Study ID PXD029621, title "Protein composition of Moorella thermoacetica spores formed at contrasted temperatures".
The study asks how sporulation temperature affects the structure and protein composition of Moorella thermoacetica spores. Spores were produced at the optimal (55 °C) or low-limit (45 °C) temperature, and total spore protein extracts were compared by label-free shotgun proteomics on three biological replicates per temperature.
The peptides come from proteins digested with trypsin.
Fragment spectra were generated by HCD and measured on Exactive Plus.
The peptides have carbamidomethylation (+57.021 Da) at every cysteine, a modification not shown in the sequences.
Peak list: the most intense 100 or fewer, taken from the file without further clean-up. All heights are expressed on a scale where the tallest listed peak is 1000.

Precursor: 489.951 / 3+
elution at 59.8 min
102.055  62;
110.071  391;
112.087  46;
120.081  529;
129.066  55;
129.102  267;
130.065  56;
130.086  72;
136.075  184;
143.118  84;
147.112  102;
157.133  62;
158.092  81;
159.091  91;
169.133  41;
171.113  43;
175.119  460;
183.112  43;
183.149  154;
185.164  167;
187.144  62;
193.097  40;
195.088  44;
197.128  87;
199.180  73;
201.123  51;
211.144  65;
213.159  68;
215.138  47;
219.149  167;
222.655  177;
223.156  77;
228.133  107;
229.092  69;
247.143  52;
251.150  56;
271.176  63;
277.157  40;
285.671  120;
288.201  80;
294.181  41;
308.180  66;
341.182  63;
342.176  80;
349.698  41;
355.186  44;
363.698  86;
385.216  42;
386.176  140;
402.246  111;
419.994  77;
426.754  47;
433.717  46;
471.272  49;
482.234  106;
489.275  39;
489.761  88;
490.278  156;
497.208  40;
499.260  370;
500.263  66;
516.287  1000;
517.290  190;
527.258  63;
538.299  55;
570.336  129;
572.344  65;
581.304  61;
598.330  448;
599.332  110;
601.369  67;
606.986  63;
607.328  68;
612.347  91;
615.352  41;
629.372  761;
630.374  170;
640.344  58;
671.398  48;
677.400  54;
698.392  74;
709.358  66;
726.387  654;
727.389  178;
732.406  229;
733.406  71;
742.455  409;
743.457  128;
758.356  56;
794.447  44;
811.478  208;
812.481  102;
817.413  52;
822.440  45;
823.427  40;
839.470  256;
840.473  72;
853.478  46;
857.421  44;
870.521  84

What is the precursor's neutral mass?
Taking the proton mass 1.00728 off the m/z and then multiplying by 3 gives 1466.831 Da.

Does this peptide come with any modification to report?
No, none to report.

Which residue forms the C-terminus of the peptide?
Arginine, i.e. R.

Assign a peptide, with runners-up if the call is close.
NDRLVQIINNLR
Conf.: 99%

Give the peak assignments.
immonium R-NH3 at 112.087; y1-NH3 at 158.092; y1 at 175.119; int LV-CO at 185.164; int LV at 213.159; int VQ at 228.133; int NN at 229.092; y2-NH3 at 271.176; y2 at 288.201; int INN at 342.176; b6-NH3 2+ at 355.186; b6 2+ at 363.698; y3-NH3 at 385.216; b3 at 386.176; y3 at 402.246; b4-NH3 at 482.234; b4 at 499.260; b4 13C at 500.263; y4 at 516.287; y4 13C at 517.290; a5 at 570.336; b5-NH3 at 581.304; b5 at 598.330; b5 13C at 599.332; y5-NH3 at 612.347; y5 at 629.372; y5 13C at 630.374; y11 2+ at 677.400; a6 at 698.392; b6-NH3 at 709.358; b6 at 726.387; b6 13C at 727.389; y6 at 742.455; y6 13C at 743.457; a7 at 811.478; a7 13C at 812.481; b7-NH3 at 822.440; b7 at 839.470; b7 13C at 840.473; y7 at 870.521

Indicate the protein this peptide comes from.
Transcriptional regulator, GntR family (Moth_0073, Q2RMC7), residues 151 to 162 (other genes whose proteins hold it: 1).